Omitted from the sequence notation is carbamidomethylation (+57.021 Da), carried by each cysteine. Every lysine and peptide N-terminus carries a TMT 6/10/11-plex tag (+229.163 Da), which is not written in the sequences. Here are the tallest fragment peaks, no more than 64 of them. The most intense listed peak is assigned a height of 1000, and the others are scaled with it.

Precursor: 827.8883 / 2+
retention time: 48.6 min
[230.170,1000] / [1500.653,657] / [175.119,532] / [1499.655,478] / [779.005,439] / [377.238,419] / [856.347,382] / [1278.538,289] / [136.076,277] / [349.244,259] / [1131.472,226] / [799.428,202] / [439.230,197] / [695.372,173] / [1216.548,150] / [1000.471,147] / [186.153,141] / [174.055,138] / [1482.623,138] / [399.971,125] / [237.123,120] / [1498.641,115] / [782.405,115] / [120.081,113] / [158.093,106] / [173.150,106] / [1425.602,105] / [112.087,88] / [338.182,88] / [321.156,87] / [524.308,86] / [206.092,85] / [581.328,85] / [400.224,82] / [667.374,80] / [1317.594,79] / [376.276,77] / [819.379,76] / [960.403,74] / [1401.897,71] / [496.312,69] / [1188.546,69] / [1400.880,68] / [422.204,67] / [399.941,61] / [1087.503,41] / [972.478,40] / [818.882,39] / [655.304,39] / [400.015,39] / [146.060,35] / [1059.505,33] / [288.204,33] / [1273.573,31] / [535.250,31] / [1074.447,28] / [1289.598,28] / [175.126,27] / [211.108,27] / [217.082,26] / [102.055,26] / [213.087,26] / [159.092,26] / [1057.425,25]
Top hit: FFGNSW[Dioxidation]SETYR
Estimated probability: 90%
Modified residues: dioxidation on W6
Theoretical neutral mass: 1653.7626 Da
Precursor error: -0.3 ppm
Backbone bonds with an ion: 10 of 10
Order taken from the database: none
Marked peaks: 102.055 [E immonium]; 112.087 [R-NH3 immonium]; 120.081 [F immonium]; 136.076 [Y immonium]; 158.093 [y1-NH3]; 159.092 [W immonium]; 175.119 [y1]; 217.082 [internal SE]; 230.170 [whole tag]; 321.156 [y2-NH3]; 338.182 [y2]; 349.244 [a1]; 377.238 [b1]; 422.204 [y3-NH3]; 439.230 [y3]; 496.312 [a2]; 524.308 [b2]; 581.328 [b3]; 655.304 [y5]; 667.374 [a4]; 695.372 [b4]; 782.405 [b5]; 818.882 [parent-H2O(2+)]; 819.379 [parent-NH3(2+)]; 856.347 [y6-NH3]; 960.403 [y7]; 972.478 [a6]; 1000.471 [b6]; 1057.425 [y8-NH3]; 1059.505 [a7]; 1074.447 [y8]; 1087.503 [b7]; 1131.472 [y9]; 1188.546 [a8]; 1216.548 [b8]; 1278.538 [y10]; 1289.598 [a9]; 1317.594 [b9]

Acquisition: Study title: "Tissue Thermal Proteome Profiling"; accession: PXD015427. Species sampled: Rattus norvegicus. Enzyme: trypsin. Measured on Q Exactive (HCD).